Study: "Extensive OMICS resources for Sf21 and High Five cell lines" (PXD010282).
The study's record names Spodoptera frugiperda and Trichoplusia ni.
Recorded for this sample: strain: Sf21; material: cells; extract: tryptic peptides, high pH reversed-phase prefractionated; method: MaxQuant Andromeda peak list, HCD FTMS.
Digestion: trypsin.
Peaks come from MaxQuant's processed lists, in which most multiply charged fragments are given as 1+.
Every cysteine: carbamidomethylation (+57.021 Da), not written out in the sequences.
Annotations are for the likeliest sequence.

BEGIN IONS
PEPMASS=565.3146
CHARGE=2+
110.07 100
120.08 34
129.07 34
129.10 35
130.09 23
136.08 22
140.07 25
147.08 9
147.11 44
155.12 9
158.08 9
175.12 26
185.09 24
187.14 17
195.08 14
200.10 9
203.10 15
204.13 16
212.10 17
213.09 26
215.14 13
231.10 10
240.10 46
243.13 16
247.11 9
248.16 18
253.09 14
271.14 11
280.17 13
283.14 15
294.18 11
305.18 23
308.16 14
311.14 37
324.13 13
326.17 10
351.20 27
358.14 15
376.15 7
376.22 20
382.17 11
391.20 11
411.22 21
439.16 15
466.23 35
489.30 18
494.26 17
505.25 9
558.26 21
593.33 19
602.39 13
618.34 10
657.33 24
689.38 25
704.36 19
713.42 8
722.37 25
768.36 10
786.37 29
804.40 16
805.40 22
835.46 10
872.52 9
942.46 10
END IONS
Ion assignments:
129.10 → y1-H2O
130.09 → y1-NH3
147.11 → y1
204.13 → y2
240.10 → b2-H2O
271.14 → internal QAA
305.18 → y3
311.14 → b3-H2O
376.22 → y4
382.17 → b4-H2O
489.30 → y5
602.39 → y6
713.42 → y7-NH3
872.52 → y9
ID: EQAAQILATGK (99%)
Formula: C48H84N14O17 | Precursor error: +0.7 ppm | Backbone bonds with an ion: 7 of 10 | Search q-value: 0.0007 | Measured neutral mass: 1128.615 Da